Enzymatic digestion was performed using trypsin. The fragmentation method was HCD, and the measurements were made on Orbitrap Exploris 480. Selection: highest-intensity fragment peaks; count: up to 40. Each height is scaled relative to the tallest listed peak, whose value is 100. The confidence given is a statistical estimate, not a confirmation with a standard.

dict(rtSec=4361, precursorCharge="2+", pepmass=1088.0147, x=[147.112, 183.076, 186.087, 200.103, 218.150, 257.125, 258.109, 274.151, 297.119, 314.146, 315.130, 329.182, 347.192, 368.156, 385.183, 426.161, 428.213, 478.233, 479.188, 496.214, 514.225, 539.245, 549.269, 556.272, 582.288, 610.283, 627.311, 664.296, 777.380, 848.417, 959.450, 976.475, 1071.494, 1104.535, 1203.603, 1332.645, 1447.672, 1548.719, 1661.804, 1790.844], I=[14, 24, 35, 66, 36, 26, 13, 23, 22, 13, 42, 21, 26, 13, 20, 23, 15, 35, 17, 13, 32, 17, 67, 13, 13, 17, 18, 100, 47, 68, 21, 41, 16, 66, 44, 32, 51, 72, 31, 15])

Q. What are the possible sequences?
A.
- AQGQELTDEVQQAIDAMEAK [0.99]

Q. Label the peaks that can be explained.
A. y1 +K at 147.112, y2 +A at 218.150, y3 +E at 347.192, y4 +M at 478.233, y5 +A at 549.269, y6 +D at 664.296, y7 +I at 777.380, y8 +A at 848.417, y9 +Q at 976.475, y10 +Q at 1104.535, y11 +V at 1203.603, y12 +E at 1332.645, y13 +D at 1447.672, y14 +T at 1548.719, y15 +L at 1661.804, y16 +E at 1790.844, b2 +AQ at 200.103, b3 +G at 257.125, b4 +Q at 385.183, b5 +E at 514.225, b6 +L at 627.311, b10 at 1071.494, y3-H2O at 329.182, y9-NH3 at 959.450, b2-NH3 at 183.076, b4-NH3 at 368.156, b5-H2O at 496.214, b6-NH3 at 610.283, QG internal at 186.087, QE internal at 258.109, GQE-H2O internal at 297.119, QGQ internal at 314.146, GQE internal at 315.130, GQEL internal at 428.213

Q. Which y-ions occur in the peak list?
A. y1, y2, y3, y4, y5, y6, y7, y8, y9, y10, y11, y12, y13, y14, y15 and y16.

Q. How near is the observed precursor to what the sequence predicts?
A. The theoretical value, m/z 1088.0153, yields a relative error of -0.6 ppm.

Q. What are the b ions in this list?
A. b2, b3, b4, b5, b6 and b10.

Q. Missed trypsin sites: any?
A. No.